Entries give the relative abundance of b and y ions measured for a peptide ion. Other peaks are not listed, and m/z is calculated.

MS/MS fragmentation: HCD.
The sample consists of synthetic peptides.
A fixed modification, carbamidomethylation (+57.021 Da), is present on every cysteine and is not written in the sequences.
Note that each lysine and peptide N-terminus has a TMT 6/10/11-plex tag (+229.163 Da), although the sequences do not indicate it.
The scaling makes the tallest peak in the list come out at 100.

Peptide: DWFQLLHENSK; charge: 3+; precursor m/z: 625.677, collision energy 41
1. 345.197 28 b1
2. 376.276 22 y1
3. 422.230 19 y5^2
4. 463.308 26 y2
5. 531.276 36 b2
6. 577.351 56 y3
7. 585.319 2 b7^2
8. 678.345 57 b3
9. 706.393 53 y4
10. 706.862 2 b9^2
11. 806.403 100 b4
12. 843.452 24 y5
13. 919.488 45 b5
14. 956.536 4 y6
15. 1032.572 16 b6
16. 1069.620 2 y7

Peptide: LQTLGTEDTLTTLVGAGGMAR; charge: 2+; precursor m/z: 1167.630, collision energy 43
1. 175.119 37 y1
2. 246.156 7 y2
3. 343.254 100 b1
4. 377.197 2 y3
5. 434.218 9 y4
6. 471.313 88 b2
7. 491.239 13 y5
8. 562.277 8 y6
9. 572.361 60 b3
10. 619.298 27 y7
11. 685.445 30 b4
12. 718.366 15 y8
13. 742.466 19 b5
14. 831.451 13 y9
15. 843.514 12 b6
16. 932.498 14 y10
17. 972.556 9 b7
18. 1033.546 10 y11
19. 1087.583 20 b8
20. 1146.630 9 y12
21. 1188.631 9 b9
22. 1247.678 36 y13
23. 1362.705 7 y14
24. 1491.747 4 y15
25. 1649.816 7 y17
26. 1762.900 4 y18

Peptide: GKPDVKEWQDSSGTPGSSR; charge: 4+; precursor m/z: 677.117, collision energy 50
1. 175.119 76 y1
2. 252.132 9 y5^2
3. 262.151 14 y2
4. 287.192 26 b1
5. 322.728 11 b2^2
6. 331.167 2 y7^2
7. 349.183 8 y3
8. 406.204 27 y4
9. 428.768 100 b4^2
10. 438.290 3 b6^3
11. 478.302 8 b5^2
12. 481.304 7 b7^3
13. 503.257 84 y5
14. 586.017 2 b9^3
15. 604.305 6 y6
16. 617.313 4 y15^3
17. 624.359 9 b10^3
18. 653.370 2 b11^3
19. 656.931 3 b6^2
20. 661.326 19 y7
21. 682.381 4 b12^3
22. 721.453 5 b7^2
23. 748.358 16 y8
24. 814.492 3 b8^2
25. 835.390 62 y9
26. 856.529 37 b4
27. 950.417 12 y10
28. 1078.476 5 y11
29. 1264.555 8 y12
30. 1393.598 4 y13

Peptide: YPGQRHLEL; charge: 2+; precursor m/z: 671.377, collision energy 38
1. 261.145 1 y2
2. 393.234 92 b1
3. 416.237 22 b5^2
4. 475.264 6 y8^2
5. 484.767 14 b6^2
6. 490.286 2 b2
7. 511.287 12 y4
8. 541.309 14 b7^2
9. 547.308 5 b3
10. 605.830 30 b8^2
11. 667.389 4 y5
12. 675.366 8 b4
13. 795.447 2 y6
14. 831.467 6 b5
15. 852.469 5 y7
16. 949.521 100 y8
17. 968.526 2 b6

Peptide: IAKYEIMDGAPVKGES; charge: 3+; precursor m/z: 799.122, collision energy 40
1. 325.190 1 y4^2
2. 343.254 26 b1
3. 386.278 15 b3^2
4. 414.291 14 b2
5. 423.250 6 y6^2
6. 467.810 12 b4^2
7. 532.331 100 b5^2
8. 588.873 27 b6^2
9. 649.372 31 y4
10. 654.393 8 b7^2
11. 711.907 46 b8^2
12. 740.418 38 b9^2
13. 748.440 8 y5
14. 771.549 8 b3
15. 775.936 19 b10^2
16. 824.463 2 b11^2
17. 845.493 46 y6
18. 873.997 2 b12^2
19. 916.530 4 y7
20. 934.613 4 b4
21. 973.552 25 y8
22. 1027.056 3 y15^2
23. 1063.655 9 b5
24. 1088.578 7 y9
25. 1176.739 3 b6
26. 1219.619 4 y10
27. 1332.703 2 y11
28. 1422.807 4 b8
29. 1479.828 3 b9
30. 1550.865 2 b10

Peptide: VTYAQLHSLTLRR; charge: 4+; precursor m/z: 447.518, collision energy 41
1. 175.119 51 y1
2. 294.847 11 y7^3
3. 329.239 53 b1
4. 329.722 4 y5^2
5. 331.220 2 y2
6. 373.238 33 y6^2
7. 430.286 100 b2
8. 441.767 40 y7^2
9. 444.304 2 y3
10. 498.309 19 y8^2
11. 562.338 7 y9^2
12. 593.350 59 b3
13. 597.857 6 y10^2
14. 658.436 4 y5
15. 664.387 28 b4
16. 679.389 1 y11^2
17. 745.468 7 y6
18. 792.445 10 b5
19. 882.527 1 y7

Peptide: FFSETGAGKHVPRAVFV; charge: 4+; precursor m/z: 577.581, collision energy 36
1. 118.086 18 y1
2. 265.155 9 y2
3. 377.239 28 b1
4. 489.631 4 y12^3
5. 507.614 39 b10^3
6. 523.314 11 y13^3
7. 524.307 39 b2
8. 540.636 9 b11^3
9. 566.328 6 y14^3
10. 611.339 47 b3
11. 641.403 7 y9^2
12. 648.700 7 b14^3
13. 669.914 39 y10^2
14. 681.723 23 b15^3
15. 688.414 100 y6
16. 692.387 45 b9^2
17. 705.433 23 y11^2
18. 730.746 17 b16^3
19. 733.943 81 y12^2
20. 740.382 49 b4
21. 760.917 10 b10^2
22. 784.467 43 y13^2
23. 787.482 31 y7
24. 810.451 6 b11^2
25. 898.451 9 b6
26. 924.541 7 y8

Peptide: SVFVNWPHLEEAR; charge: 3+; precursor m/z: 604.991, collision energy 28
1. 175.119 5 y1
2. 246.156 39 y2
3. 309.166 1 y5^2
4. 317.202 2 b1
5. 375.199 4 y3
6. 377.696 20 y6^2
7. 416.271 7 b2
8. 426.222 87 y7^2
9. 504.241 14 y4
10. 519.262 13 y8^2
11. 563.339 25 b3
12. 576.283 5 y9^2
13. 598.824 20 b8^2
14. 617.325 30 y5
15. 655.366 6 b9^2
16. 662.407 29 b4
17. 719.888 12 b10^2
18. 748.886 2 y12^2
19. 754.384 32 y6
20. 776.450 100 b5
21. 784.409 37 b11^2
22. 819.927 5 b12^2
23. 851.437 92 y7
24. 962.530 37 b6
25. 1037.516 4 y8
26. 1151.559 2 y9

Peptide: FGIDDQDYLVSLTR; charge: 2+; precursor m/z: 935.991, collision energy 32
1. 175.119 44 y1
2. 276.167 8 y2
3. 377.239 38 b1
4. 389.251 8 y3
5. 434.260 25 b2
6. 476.283 23 y4
7. 547.344 29 b3
8. 575.351 10 y5
9. 662.371 73 b4
10. 688.435 8 y6
11. 777.398 75 b5
12. 851.499 100 y7
13. 905.457 14 b6
14. 966.525 8 y8
15. 1020.484 89 b7
16. 1094.584 70 y9
17. 1183.547 32 b8
18. 1209.611 63 y10
19. 1296.631 25 b9
20. 1324.638 26 y11
21. 1395.699 20 b10
22. 1437.722 7 y12
23. 1482.731 6 b11
24. 1494.743 36 y13
25. 1595.815 3 b12
26. 1696.863 11 b13

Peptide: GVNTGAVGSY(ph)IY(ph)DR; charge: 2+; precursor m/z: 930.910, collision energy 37
1. 175.119 100 y1
2. 287.192 41 b1
3. 290.146 16 y2
4. 386.260 40 b2
5. 500.303 35 b3
6. 533.176 17 y3
7. 601.351 23 b4
8. 646.260 9 y4
9. 658.372 28 b5
10. 729.409 65 b6
11. 828.478 44 b7
12. 885.499 16 b8
13. 889.289 6 y5
14. 972.531 14 b9
15. 976.321 5 y6
16. 1033.343 31 y7
17. 1132.411 9 y8
18. 1203.448 6 y9
19. 1215.561 4 b10
20. 1260.470 8 y10
21. 1328.645 5 b11
22. 1361.517 10 y11
23. 1686.702 5 b13

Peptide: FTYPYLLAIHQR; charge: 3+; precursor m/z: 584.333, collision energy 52
1. 175.119 30 y1
2. 220.622 7 y3^2
3. 303.178 15 y2
4. 377.239 54 b1
5. 440.236 18 y3
6. 478.286 100 b2
7. 553.320 8 y4
8. 624.358 21 y5
9. 641.350 72 b3
10. 737.442 10 y6
11. 850.526 4 y7
12. 901.466 7 b5
13. 1014.550 1 b6

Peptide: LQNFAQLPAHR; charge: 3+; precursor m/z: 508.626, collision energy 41
1. 175.119 32 y1
2. 240.638 10 y4^2
3. 312.178 8 y2
4. 343.254 31 b1
5. 383.215 11 y3
6. 471.313 45 b2
7. 480.268 75 y4
8. 585.356 100 b3
9. 593.352 17 y5
10. 721.410 17 y6
11. 732.424 33 b4
12. 792.448 9 y7
13. 803.461 23 b5
14. 931.520 10 b6

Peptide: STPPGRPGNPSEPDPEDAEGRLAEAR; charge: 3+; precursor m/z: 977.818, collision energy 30
1. 175.119 4 y1
2. 246.156 13 y2
3. 317.202 2 b1
4. 386.725 3 y7^2
5. 418.250 4 b2
6. 486.765 14 y9^2
7. 544.278 4 y10^2
8. 547.301 2 b9^2
9. 657.326 100 y12^2
10. 703.865 9 b12^2
11. 763.366 11 y14^2
12. 809.905 52 b14^2
13. 825.478 2 b6
14. 919.929 2 y17^2
15. 922.952 2 b16^2
16. 980.466 9 b17^2
17. 1053.988 2 y20^2
18. 1080.506 2 b19^2
19. 1087.549 2 y10
20. 1257.602 3 y24^2
21. 1308.126 1 y25^2
22. 1313.644 18 y12
23. 1343.649 15 b24^2
24. 1379.167 4 b25^2
25. 1406.723 6 b12
26. 1618.802 23 b14